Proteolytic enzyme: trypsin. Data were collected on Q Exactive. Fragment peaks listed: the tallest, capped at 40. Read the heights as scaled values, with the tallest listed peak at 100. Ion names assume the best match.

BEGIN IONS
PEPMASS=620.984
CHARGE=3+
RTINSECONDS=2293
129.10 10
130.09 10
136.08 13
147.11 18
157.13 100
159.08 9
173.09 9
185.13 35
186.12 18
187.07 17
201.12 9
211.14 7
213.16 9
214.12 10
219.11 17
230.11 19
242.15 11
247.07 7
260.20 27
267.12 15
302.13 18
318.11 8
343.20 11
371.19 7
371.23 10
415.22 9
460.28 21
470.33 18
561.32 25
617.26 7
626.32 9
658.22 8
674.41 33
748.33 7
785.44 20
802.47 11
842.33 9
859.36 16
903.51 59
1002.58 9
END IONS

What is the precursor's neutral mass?
1859.930 Da, which is the difference m/z − 1.00728 multiplied by 3.

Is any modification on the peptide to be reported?
No, none to report.

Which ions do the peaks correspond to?
147.11 -> y1 | 260.20 -> y2 | 460.28 -> y4 | 561.32 -> y5 | 674.41 -> y6 | 802.47 -> y7 | 903.51 -> y8 | 1002.58 -> y9 | 185.13 -> b2 | 242.15 -> b3 | 371.19 -> b4 | 617.26 -> b6 | 859.36 -> b8 | 129.10 -> y1-H2O | 130.09 -> y1-NH3 | 371.23 -> y3-H2O | 785.44 -> y7-NH3 | 842.33 -> b8-NH3 | 157.13 -> a2 | 343.20 -> a4 | 159.08 -> int(GE-CO) | 173.09 -> int(TA) | 187.07 -> int(GE) | 201.12 -> int(VT) | 230.11 -> int(TQ) | 247.07 -> int(MD) | 302.13 -> int(TAE) | 318.11 -> int(GEM) | 415.22 -> int(LTAE)

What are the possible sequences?
  AIGEMDNQVTQLTAELK: 0.99

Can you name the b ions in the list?
b2, b3, b4, b6 and b8.

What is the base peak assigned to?
That peak, m/z 157.13, is a2: the first 2 residues (AI), charge 1+, minus CO.

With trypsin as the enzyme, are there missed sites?
No missed cleavages.

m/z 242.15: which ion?
mz=242.15; ion=b3; description=the first 3 residues (AIG), charge 1+